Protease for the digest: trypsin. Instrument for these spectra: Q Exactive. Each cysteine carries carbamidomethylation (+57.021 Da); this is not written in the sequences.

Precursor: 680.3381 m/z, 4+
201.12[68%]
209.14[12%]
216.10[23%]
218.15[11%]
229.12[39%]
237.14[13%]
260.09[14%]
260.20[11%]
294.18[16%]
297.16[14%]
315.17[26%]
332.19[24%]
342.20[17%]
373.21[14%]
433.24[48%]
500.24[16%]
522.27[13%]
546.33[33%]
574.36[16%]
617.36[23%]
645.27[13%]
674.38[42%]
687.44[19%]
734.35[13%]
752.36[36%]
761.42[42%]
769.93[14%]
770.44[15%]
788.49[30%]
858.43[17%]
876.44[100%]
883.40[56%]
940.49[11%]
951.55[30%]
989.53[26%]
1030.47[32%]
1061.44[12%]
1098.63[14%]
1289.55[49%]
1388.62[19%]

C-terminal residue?
Lysine [K].

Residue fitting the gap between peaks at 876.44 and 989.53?
gap=113.09; residue=leucine or isoleucine (L/I); residue mass=113.08

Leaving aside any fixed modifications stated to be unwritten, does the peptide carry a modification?
Negative.

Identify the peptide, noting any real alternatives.
DLGVHTEMFSDGVLDLIDSGALTNAK (0.99)

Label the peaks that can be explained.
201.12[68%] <a2>
209.14[12%] <internal-VH-28>
216.10[23%] <internal-TN>
218.15[11%] <y2>
229.12[39%] <b2>
237.14[13%] <internal-VH>
260.09[14%] <internal-SDG>
260.20[11%] <unknown>
294.18[16%] <unknown>
297.16[14%] <unknown>
315.17[26%] <y3-17>
332.19[24%] <y3>
342.20[17%] <internal-LDL>
373.21[14%] <unknown>
433.24[48%] <y4>
500.24[16%] <unknown>
522.27[13%] <b5>
546.33[33%] <y5>
574.36[16%] <unknown>
617.36[23%] <y6>
645.27[13%] <unknown>
674.38[42%] <y7>
687.44[19%] <unknown>
734.35[13%] <b7-18>
752.36[36%] <b7>
761.42[42%] <y8>
769.93[14%] <unknown>
770.44[15%] <unknown>
788.49[30%] <unknown>
858.43[17%] <y9-18>
876.44[100%] <y9>
883.40[56%] <b8>
940.49[11%] <unknown>
951.55[30%] <unknown>
989.53[26%] <y10>
1030.47[32%] <b9>
1061.44[12%] <unknown>
1098.63[14%] <unknown>
1289.55[49%] <b12>
1388.62[19%] <b13>